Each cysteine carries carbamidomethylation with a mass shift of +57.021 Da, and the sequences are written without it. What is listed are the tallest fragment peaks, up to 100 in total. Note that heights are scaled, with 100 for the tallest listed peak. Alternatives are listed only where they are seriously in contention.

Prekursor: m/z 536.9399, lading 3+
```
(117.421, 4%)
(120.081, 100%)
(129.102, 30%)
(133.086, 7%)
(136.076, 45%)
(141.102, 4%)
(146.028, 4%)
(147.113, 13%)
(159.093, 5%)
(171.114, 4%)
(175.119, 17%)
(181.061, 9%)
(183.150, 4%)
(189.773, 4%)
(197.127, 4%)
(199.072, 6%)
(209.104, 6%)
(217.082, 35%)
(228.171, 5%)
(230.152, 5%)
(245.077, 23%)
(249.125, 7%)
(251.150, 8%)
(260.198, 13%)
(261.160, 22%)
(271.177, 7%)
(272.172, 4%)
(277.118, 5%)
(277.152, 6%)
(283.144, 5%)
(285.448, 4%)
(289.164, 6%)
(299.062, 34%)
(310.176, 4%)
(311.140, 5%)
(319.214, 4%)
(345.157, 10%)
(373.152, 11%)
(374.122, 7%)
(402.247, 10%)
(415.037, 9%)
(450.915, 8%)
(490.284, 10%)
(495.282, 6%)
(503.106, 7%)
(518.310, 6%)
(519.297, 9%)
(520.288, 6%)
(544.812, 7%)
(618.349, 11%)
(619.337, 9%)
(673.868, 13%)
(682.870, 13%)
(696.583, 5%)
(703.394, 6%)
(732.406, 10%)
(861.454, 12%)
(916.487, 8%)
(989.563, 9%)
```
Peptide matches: {"DEEFVKEIETELK": "99%"}
Modified residues: none
Share of listed intensity explained: 50%
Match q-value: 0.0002
Taxon: Saccharomyces cerevisiae
Observed mass: 1607.798 Da
Residues whose order the peaks leave open: D1-E2, T10-E11
Identified fragments: 147.113 = y(1); 260.198 = y(2); 490.284 = y(4); 619.337 = y(5); 732.406 = y(6); 861.454 = y(7); 989.563 = y(8); 495.282 = y(8)^2+; 544.812 = y(9)^2+; 618.349 = y(10)^2+; 682.870 = y(11)^2+; 245.077 = b(2); 374.122 = b(3); 129.102 = y(1)-H2O; 673.868 = y(11)-H2O^2+; 217.082 = a(2); 228.171 = VK internal; 249.125 = EF-CO internal; 277.118 = EF internal; 120.081 = imm. F

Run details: Organism of origin: Saccharomyces cerevisiae. Sample details: treatment: anti-FLAG pull-down (bait Xrn1-FLAG); extract: SDS-PAGE in-gel tryptic digest. Proteins were cut into peptides with trypsin. How were the spectra acquired? On Q Exactive, using HCD.